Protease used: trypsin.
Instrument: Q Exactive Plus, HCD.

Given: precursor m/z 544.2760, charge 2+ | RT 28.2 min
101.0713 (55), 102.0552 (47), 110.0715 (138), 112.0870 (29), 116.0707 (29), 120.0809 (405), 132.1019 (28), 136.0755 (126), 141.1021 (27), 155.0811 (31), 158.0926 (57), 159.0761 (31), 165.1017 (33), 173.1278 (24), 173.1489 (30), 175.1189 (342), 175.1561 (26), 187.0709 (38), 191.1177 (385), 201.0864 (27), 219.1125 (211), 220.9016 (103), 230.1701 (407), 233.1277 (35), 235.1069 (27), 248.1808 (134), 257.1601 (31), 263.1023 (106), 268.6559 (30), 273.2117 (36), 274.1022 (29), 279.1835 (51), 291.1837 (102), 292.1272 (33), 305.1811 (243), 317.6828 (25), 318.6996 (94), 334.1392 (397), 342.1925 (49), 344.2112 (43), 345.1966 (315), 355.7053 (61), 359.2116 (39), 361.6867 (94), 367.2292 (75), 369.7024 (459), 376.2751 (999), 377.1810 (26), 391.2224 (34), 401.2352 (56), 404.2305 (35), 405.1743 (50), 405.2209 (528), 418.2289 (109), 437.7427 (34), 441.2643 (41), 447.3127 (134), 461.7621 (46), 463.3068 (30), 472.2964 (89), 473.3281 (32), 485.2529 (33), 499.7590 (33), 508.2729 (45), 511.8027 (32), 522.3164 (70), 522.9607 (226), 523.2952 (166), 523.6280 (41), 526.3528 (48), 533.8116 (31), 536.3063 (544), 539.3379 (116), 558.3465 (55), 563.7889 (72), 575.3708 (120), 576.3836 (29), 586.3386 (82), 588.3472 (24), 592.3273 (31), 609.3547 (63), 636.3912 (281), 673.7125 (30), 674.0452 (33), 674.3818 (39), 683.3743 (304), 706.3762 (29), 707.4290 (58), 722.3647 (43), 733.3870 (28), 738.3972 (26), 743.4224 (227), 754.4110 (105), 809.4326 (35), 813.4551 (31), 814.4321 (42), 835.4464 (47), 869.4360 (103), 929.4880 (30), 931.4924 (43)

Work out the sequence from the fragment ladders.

The 2+ precursor ion, m/z 544.2760, has neutral mass 1086.537 Da.

The y ions, taken from the C-terminus, build up from water plus a proton (19.018):
y1 376.2751: +357.2573 = K(+229.16)
y2 536.3063: +160.0312 = C(+57.02)
y3 683.3743: +147.0680 = F
y4 754.4110: +71.0367 = A
y5 869.4360: +115.0250 = D
How far from the last y ion to MH+? 218.11 = a gap consistent with A + F

b series, read from the N-terminus, beginning at a proton (1.007):
b2 219.1125: +218.1052 = a gap consistent with A + F
b3 334.1392: +115.0267 = D
b4 405.1743: +71.0351 = A
End of the b ladder to MH+ - H2O: 664.36 = an unresolved gap

The steps fix [218.1052 Da]DAFC(+57.02)K(+229.16), where a mass stands for residues that they leave open.

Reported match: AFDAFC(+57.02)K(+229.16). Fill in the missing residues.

AF accounts for the 218.1052 gap (calc. 218.106).
Total: 1086.537 Da calculated, 1086.537 Da from the precursor.

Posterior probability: 95%
Interpreted peaks: 376.2751 (y1 +K(+229.16)) | 536.3063 (y2 +C(+57.02)) | 683.3743 (y3 +F) | 754.4110 (y4 +A) | 869.4360 (y5 +D) | 219.1125 (b2 +AF) | 334.1392 (b3 +D) | 405.1743 (b4 +A) | 191.1177 (a2) | 377.1810 (a4) | 120.0809 (Imm-F) | 230.1701 (cleaved tag)